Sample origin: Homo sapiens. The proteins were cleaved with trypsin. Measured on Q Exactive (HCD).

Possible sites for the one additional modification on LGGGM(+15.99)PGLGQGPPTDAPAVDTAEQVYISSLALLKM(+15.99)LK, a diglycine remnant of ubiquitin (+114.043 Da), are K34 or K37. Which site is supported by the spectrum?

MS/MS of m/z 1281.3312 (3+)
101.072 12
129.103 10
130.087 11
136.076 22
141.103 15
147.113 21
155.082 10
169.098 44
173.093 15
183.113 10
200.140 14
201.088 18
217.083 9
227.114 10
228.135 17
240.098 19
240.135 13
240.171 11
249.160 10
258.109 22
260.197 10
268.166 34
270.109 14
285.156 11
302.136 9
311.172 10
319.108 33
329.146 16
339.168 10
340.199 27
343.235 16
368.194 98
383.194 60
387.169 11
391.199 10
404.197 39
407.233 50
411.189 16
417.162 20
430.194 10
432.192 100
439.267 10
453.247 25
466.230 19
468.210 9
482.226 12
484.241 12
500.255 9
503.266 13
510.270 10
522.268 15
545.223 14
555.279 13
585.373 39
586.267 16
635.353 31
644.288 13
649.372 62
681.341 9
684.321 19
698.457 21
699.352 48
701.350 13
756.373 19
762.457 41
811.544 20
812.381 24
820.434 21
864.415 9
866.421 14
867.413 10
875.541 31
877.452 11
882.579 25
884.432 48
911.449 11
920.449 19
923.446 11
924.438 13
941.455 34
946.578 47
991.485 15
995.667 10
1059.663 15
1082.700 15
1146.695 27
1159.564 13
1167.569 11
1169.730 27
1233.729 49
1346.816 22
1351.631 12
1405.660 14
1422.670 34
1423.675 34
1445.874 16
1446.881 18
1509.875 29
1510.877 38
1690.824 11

y1 at 147.113, y2 at 260.197 and y3 at 407.233 can be matched with the modification on K34, but not with it on K37. Modification site K34, peptide LGGGM(+15.99)PGLGQGPPTDAPAVDTAEQVYISSLALLK(+114.04)M(+15.99)LK.

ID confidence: very strong, 99%
Fragment assignments:
- immonium Q, 101.07
- y1-18, 129.10
- y1-17, 130.09
- immonium Y, 136.08
- y1, 147.11
- a3, 200.14
- b3, 228.14
- int. APA, 240.14
- y2, 260.20
- int. PGL, 268.17
- b4, 285.16
- int. TAE, 302.14
- int. GGGM(+15.99), 319.11
- int. AEQ, 329.15
- y3-64, 343.24
- b5-64, 368.19
- int. PAVD, 383.19
- int. QVY, 391.20
- a5, 404.20
- y3, 407.23
- int. PPTD, 411.19
- int. DTAE, 417.16
- int. TAEQ, 430.19
- b5, 432.19
- int. PGLGQ, 453.25
- int. PPTDA, 482.23
- int. PAVDT, 484.24
- int. LK(+114.04)M(+15.99), 503.27
- int. PGLGQG, 510.27
- b7-64, 522.27
- int. PAVDTA, 555.28
- y4-64, 585.37
- b7, 586.27
- b8-64, 635.35
- y4, 649.37
- b8-18, 681.34
- y5-64, 698.46
- b8, 699.35
- b9, 756.37
- y5, 762.46
- y6-64, 811.54
- b10-64, 820.43
- b10-18, 866.42
- b10-17, 867.41
- y6, 875.54
- b11-64, 877.45
- y7-64, 882.58
- b10, 884.43
- b11-18, 923.45
- b11, 941.46
- y7, 946.58
- y8-64, 995.67
- y8, 1059.66
- y9-64, 1082.70
- y9, 1146.70
- y10-64, 1169.73
- y10, 1233.73
- y11, 1346.82
- b15, 1351.63
- b16, 1422.67
- b16+i, 1423.68
- y12-64, 1445.87
- y12-64+i, 1446.88
- y12, 1509.88
- y12+i, 1510.88